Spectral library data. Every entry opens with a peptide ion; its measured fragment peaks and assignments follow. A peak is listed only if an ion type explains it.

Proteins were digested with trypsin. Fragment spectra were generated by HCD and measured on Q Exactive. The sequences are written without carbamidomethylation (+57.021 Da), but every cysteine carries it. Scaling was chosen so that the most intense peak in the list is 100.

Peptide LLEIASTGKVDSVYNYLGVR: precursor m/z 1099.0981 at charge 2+
175.119 | 18 [y1+]
185.128 | 6 [int. IA]
186.124 | 11 [int. GK]
199.180 | 41 [a2+]
215.139 | 15 [int. LE-CO]
227.175 | 64 [b2+]
243.134 | 24 [int. LE]
287.171 | 6 [int. TGK]
314.169 | 8 [int. EIA]
331.209 | 17 [y3+]
356.218 | 100 [b3+]
427.255 | 23 [int. LEIA]
441.307 | 9 [a4+]
444.293 | 11 [y4+]
469.303 | 12 [b4+]
512.345 | 5 [a5+]
540.340 | 10 [b5+]
607.357 | 9 [y5+]
721.398 | 13 [y6+]
829.431 | 11 [y15++]
864.950 | 12 [y16++]
884.461 | 24 [y7+]
921.492 | 15 [y17++]
921.993 | 19 [y17++ 13C]
983.536 | 9 [y8+]
986.013 | 14 [y18++]
1012.604 | 9 [b10+]
1042.557 | 6 [y19++]
1043.058 | 8 [y19++ 13C]
1070.564 | 47 [y9+]
1090.090 | 14 [p-H2O++]
1127.636 | 8 [b11+]
1185.590 | 58 [y10+]
1284.658 | 57 [y11+]
1412.753 | 21 [y12+]
1452.737 | 5 [y13-NH3+]
1469.776 | 61 [y13+]
1570.824 | 36 [y14+]
1657.855 | 64 [y15+]
1711.873 | 7 [y16-NH3+]
1728.892 | 57 [y16+]
1841.972 | 9 [y17+]
1971.003 | 7 [y18+]
P(correct): 99%

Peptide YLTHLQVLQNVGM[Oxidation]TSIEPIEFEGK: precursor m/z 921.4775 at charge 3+
204.134 | 26 [y2+]
205.064 | 14 [int. GM[Oxidation]]
211.144 | 8 [int. PI]
213.160 | 10 [int. VL]
214.119 | 9 [int. NV]
242.150 | 17 [int. LQ]
243.109 | 14 [int. QN]
243.134 | 11 [int. IE]
249.090 | 7 [int. M[Oxidation]T]
249.160 | 9 [a2+]
288.101 | 7 [int. GM[Oxidation]T-H2O]
306.112 | 9 [int. GM[Oxidation]T]
315.166 | 13 [y3-H2O+]
333.177 | 16 [y3+]
340.187 | 23 [int. IEP]
341.218 | 6 [int. LQV]
356.193 | 9 [int. LQN]
480.245 | 38 [y4+]
487.259 | 8 [int. PIEF]
515.262 | 10 [b4+]
548.811 | 6 [b9++]
600.351 | 8 [a5+]
605.833 | 16 [b10++]
609.288 | 28 [y5+]
616.298 | 14 [int. PIEFE]
628.345 | 20 [b5+]
655.366 | 11 [b11++]
738.390 | 18 [b6-H2O+]
756.403 | 34 [b6+]
801.413 | 6 [y7-H2O+]
819.424 | 100 [y7+]
827.476 | 7 [a7+]
855.472 | 56 [b7+]
930.456 | 21 [y8-H2O+]
948.467 | 41 [y8+]
968.557 | 40 [b8+]
1061.552 | 30 [y9+]
1096.616 | 28 [b9+]
1148.585 | 34 [y10+]
1210.657 | 28 [b10+]
1249.630 | 29 [y11+]
1309.727 | 28 [b11+]
1366.750 | 11 [b12+]
1389.690 | 18 [y13-CH4SO+]
1453.688 | 25 [y13+]
P(correct): 99%

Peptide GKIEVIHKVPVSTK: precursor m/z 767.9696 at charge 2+
110.071 | 10 [imm. H]
129.102 | 55 [y1-H2O+]
130.086 | 8 [y1-NH3+]
147.113 | 20 [y1+]
169.097 | 5 [b2-NH3+]
169.133 | 10 [int. VP-CO]
186.124 | 53 [b2+]
197.128 | 9 [int. VP]
230.150 | 5 [y2-H2O+]
243.134 | 11 [int. IE]
248.160 | 21 [y2+]
251.150 | 4 [int. IH]
266.161 | 14 [int. HK]
271.213 | 4 [a3+]
281.197 | 23 [b3-H2O+]
284.160 | 6 [int. PVS]
299.207 | 22 [b3+]
335.192 | 43 [y3+]
342.202 | 11 [int. IEV]
365.231 | 5 [int. HKV]
379.245 | 4 [int. IHK]
385.208 | 4 [int. PVST]
400.255 | 4 [a4+]
410.239 | 5 [b4-H2O+]
428.250 | 19 [b4+]
434.261 | 4 [y4+]
478.313 | 9 [int. VIHK]
499.324 | 8 [a5+]
509.308 | 6 [b5-H2O+]
513.303 | 6 [y5-H2O+]
527.319 | 24 [b5+]
531.313 | 100 [y5+]
554.348 | 4 [y10++]
618.869 | 6 [y11++]
619.369 | 7 [y11++ 13C]
630.382 | 24 [y6+]
640.403 | 16 [b6+]
675.410 | 16 [y12++]
694.915 | 5 [b13++]
749.471 | 6 [a7+]
758.476 | 26 [y7+]
758.963 | 7 [p-H2O++]
777.461 | 18 [b7+]
877.524 | 4 [y8-H2O+]
895.535 | 43 [y8+]
905.556 | 13 [b8+]
986.613 | 16 [b9-H2O+]
1004.624 | 36 [b9+]
1008.620 | 29 [y9+]
1107.688 | 13 [y10+]
1200.743 | 9 [b11+]
1236.731 | 16 [y11+]
1349.817 | 5 [y12+]
P(correct): 99%

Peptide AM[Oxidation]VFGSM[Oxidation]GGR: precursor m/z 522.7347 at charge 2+
112.087 | 2 [imm. R-NH3]
120.081 | 8 [imm. F]
155.081 | 20 [b2-CH4SO+]
158.093 | 2 [y1-NH3+]
175.119 | 6 [y1+]
219.080 | 100 [b2+]
254.149 | 6 [b3-CH4SO+]
289.162 | 3 [y3+]
290.153 | 3 [a3+]
318.148 | 21 [b3+]
364.162 | 2 [y7++]
490.735 | 6 [p-CH4SO++]
516.252 | 21 [y6-CH4SO+]
580.251 | 30 [y6+]
663.320 | 42 [y7-CH4SO+]
727.318 | 34 [y7+]
762.388 | 42 [y8-CH4SO+]
826.387 | 28 [y8+]
P(correct): 99%